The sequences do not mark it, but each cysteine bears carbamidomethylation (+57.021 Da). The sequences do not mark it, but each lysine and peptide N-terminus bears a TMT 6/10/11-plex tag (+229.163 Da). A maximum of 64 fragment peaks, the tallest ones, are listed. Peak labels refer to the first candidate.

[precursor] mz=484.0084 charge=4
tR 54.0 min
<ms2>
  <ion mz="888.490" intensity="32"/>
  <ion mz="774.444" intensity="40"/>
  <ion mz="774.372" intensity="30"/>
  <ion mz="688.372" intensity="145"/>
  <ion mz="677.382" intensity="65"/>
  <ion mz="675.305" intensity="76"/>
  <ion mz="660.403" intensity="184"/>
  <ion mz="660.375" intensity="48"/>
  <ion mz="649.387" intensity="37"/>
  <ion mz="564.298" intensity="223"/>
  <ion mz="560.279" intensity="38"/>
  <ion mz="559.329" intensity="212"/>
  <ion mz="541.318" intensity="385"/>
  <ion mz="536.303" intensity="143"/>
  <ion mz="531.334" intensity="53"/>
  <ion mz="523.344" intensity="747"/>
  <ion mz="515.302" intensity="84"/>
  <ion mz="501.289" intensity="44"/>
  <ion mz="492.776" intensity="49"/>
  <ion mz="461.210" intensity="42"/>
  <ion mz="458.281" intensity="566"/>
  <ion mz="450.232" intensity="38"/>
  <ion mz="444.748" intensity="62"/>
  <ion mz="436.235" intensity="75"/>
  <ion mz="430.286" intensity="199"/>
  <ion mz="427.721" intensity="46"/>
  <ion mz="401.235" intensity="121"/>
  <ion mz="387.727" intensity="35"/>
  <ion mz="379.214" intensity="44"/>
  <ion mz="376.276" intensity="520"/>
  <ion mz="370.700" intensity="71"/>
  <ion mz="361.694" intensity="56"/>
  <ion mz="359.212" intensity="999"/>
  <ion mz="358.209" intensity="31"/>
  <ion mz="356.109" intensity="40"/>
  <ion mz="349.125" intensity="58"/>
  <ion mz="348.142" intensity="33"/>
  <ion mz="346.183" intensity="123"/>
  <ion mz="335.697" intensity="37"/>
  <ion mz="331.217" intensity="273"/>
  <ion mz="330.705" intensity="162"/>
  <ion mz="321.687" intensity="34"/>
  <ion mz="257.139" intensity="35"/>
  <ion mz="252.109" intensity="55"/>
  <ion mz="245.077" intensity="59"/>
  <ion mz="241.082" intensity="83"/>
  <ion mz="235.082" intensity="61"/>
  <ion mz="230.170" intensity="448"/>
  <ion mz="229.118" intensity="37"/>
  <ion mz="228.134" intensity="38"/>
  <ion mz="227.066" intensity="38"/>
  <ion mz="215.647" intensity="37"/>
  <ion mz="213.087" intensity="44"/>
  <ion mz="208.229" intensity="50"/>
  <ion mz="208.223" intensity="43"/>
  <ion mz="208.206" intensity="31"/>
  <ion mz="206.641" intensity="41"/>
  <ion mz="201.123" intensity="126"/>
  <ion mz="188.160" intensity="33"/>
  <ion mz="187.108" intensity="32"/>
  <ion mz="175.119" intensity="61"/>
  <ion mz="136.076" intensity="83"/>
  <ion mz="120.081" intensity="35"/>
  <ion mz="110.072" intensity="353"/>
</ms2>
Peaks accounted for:
- 376.276: y1+ +K
- 523.344: y2+ +F
- 660.403: y3+ +H
- 330.705: y3++
- 774.444: y4+ +N
- 387.727: y4++
- 888.490: y5+ +N
- 444.748: y5++
- 501.289: y6++ +L
- 359.212: b1+ +E
- 458.281: b2+ +V
- 559.329: b3+ +T
- 688.372: b4+ +E
- 379.214: y4-NH3++
- 436.235: y5-NH3++
- 492.776: y6-NH3++
- 541.318: b3-H2O+
- 331.217: a1+
- 430.286: a2+
- 531.334: a3+
- 660.375: a4+
- 201.123: VT internal
- 227.066: ED-H2O internal
- 228.134: LN internal
- 229.118: DL internal
- 245.077: ED internal
- 252.109: NH internal
- 110.072: Imm-H
- 120.081: Imm-F
- 230.170: cleaved tag
Matches:
* EVTEEDLNNHFK	very high
Modified residues: only the fixed ones; Chemical formula: C79[13C]8H135N19[15N]2O28; Calculated monoisotopic mass: 1931.9995 Da; Error: +2.6 ppm; Intensity explained: 75%; Backbone bonds with an ion: 10 of 11; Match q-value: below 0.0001; Protein: 3-hydroxyisobutyryl-CoA hydrolase, mitochondrial (HIBCH, Q6NVY1); Species: Homo sapiens; Precursor neutral mass: 1932.004 Da; Residues whose order the peaks leave open: E5-D6
Likely interfering peptide: GNYLVDVDGNR/3 at m/z 484.25, with y1+ 175.119, y3+ 346.183, b2+ 401.235, y4+ 461.210, y5+ 560.279, b3+ 564.298, y6+ 675.305, b4+ 677.382, y7+ 774.372

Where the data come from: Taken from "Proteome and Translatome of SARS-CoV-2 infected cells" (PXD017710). The sample was obtained from Homo sapiens. Experimental condition: run type: fraction series; material: cells; fraction: 2. The proteins underwent trypsin digestion. The instrument in this experiment was Q Exactive HF; ions were fragmented by HCD.